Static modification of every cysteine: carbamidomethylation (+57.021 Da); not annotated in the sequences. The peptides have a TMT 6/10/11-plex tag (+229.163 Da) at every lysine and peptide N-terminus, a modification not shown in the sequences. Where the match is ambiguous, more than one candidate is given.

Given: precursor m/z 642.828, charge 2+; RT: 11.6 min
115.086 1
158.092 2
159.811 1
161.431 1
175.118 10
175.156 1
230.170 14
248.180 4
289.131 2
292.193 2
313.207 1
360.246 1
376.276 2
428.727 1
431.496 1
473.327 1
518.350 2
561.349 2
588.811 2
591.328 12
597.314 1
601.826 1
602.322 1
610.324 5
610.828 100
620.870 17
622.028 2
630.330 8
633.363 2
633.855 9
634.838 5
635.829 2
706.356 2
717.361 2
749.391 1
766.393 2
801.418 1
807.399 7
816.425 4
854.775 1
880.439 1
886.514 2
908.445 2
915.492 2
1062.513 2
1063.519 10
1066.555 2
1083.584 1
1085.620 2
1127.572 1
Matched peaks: {"y1+ +R": 175.118, "y5+": 591.328, "y6+ +D": 706.356, "y7+ +T": 807.399, "y8+ +T": 908.445, "b6+": 880.439, "y1-NH3+": 158.092, "y2-NH3+": 289.131, "b4-CH4SO+": 630.330, "b5-CH4SO+": 717.361, "b6-CH4SO+": 816.425, "b7-CH4SO+": 915.492, "precursor-CH4SO++": 610.828, "intact tag": 230.170}
Candidate sequences:
1. M[+15.9949]TTDSVVMR [90%]
Modified residues: oxidation on M1 | Chemical formula: C49[13C]4H94N13[15N]O18S2 | Explained intensity: 64% | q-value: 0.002 | Organism: Qipengyuania flava

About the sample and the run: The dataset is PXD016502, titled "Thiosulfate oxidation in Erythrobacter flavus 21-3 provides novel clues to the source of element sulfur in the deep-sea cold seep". The sample is from Qipengyuania flava. Conditions of this sample: strain: 21-3; genome: CP032228; material: cells; genotype: wild type; medium: 2216E marine broth in artificial seawater. Cleaved with trypsin. Run on Q Exactive Plus, fragmented with HCD.